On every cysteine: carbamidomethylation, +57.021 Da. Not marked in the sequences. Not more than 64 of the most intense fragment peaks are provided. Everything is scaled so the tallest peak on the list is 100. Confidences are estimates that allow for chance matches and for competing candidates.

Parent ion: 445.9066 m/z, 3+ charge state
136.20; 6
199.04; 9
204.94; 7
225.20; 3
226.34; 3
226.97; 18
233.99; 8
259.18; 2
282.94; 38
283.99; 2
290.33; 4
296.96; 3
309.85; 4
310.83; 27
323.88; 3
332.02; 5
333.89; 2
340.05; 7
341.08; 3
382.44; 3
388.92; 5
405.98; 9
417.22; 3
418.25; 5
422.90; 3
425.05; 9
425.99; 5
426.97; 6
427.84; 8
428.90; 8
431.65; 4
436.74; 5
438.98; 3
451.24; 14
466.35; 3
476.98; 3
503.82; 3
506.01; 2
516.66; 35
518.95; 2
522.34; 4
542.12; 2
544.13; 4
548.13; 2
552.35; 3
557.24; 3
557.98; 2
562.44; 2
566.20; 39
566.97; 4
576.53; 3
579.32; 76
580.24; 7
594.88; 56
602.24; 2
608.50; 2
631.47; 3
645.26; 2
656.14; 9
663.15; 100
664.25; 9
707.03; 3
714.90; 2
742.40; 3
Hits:
- FGVTSHYLVNAK (prob. 99%)
Elemental formula: C62H94N16O17
Explained intensity: 21%
Cleavages seen: 3 of 11
Source protein: Glutamate synthase (NADH) large subunit (C8U37_10539, A0A2T5IMV9)
Location: 943-954
Protein's organism: Trichococcus patagoniensis
Neutral mass: 1334.698 Da
Order taken from the database: T4-K12
Fragment assignments: imm Y (136.20), y9^2+ (516.66), y10^2+ (566.20), y11^2+ (594.88)

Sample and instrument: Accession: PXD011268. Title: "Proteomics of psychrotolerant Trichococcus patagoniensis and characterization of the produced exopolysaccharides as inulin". Sample organism: Trichococcus patagoniensis. Recorded for this sample: strain: DSM 18806T; material: cells; treatment: growth at 30 °C; extract: French press lysate, in-gel tryptic digest; fraction: gel slice a. The peptides result from digestion with trypsin. How were the spectra acquired? On LTQ Orbitrap, using CID. Fragment tolerance: 0.5 m/z.